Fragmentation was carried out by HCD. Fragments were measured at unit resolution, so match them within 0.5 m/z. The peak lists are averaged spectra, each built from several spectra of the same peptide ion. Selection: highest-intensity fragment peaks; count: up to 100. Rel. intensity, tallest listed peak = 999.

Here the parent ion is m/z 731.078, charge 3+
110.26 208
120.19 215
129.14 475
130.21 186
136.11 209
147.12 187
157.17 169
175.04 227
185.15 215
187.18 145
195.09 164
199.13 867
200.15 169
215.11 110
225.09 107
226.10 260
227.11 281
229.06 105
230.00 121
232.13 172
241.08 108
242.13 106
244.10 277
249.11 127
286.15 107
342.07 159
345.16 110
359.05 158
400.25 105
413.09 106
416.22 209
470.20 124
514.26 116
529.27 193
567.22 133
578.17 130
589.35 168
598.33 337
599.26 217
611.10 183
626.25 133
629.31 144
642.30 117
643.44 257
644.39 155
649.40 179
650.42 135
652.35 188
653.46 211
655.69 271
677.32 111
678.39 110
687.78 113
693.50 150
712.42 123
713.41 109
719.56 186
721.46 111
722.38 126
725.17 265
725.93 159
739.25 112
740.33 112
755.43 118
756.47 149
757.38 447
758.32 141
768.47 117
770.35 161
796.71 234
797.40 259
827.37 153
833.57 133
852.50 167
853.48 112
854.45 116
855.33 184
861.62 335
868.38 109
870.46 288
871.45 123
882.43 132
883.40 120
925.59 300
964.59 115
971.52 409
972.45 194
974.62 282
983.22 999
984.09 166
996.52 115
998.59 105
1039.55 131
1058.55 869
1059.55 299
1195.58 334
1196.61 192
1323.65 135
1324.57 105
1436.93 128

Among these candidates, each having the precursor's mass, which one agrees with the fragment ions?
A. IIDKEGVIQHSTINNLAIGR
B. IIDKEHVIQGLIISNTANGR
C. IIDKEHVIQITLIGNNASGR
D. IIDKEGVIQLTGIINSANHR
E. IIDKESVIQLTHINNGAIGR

A
Matches (b and y ions) = 29 for A, 16 for B, 12 for C, 20 for D and 14 for E.

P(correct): 99%
Marked peaks: 983.22 = y18 2+ | 1058.55 = y10 | 199.13 = a2 | 757.38 = y7 | 971.52 = y9 | 598.33 = y11 2+ | 861.62 = y16 2+ | 1195.58 = y11 | 925.59 = y17 2+ | 1059.55 = y10 iso1 | 870.46 = y8 | 227.11 = b2 | 725.17 = p-H2O 3+ | 797.40 = y15 2+ | 643.44 = y6 | 175.04 = y1 | 416.22 = y4 | 972.45 = y9 iso1 | 529.27 = y5 | 1196.61 = y11 iso1 | 232.13 = y2 | 852.50 = y8-H2O or y16-H2O 2+ | 342.07 = b3 | 758.32 = y7 iso1 | 1323.65 = y12 | 567.22 = b10 2+ | 1039.55 = y19 2+ | 470.20 = b4 | 871.45 = y8 iso1 | 755.43 = b7 | 768.47 = y14 2+ | 996.52 = b9 | 740.33 = y7-NH3 | 215.11 = y2-NH3 | 345.16 = y3 | 868.38 = b8 | 1324.57 = y12 iso1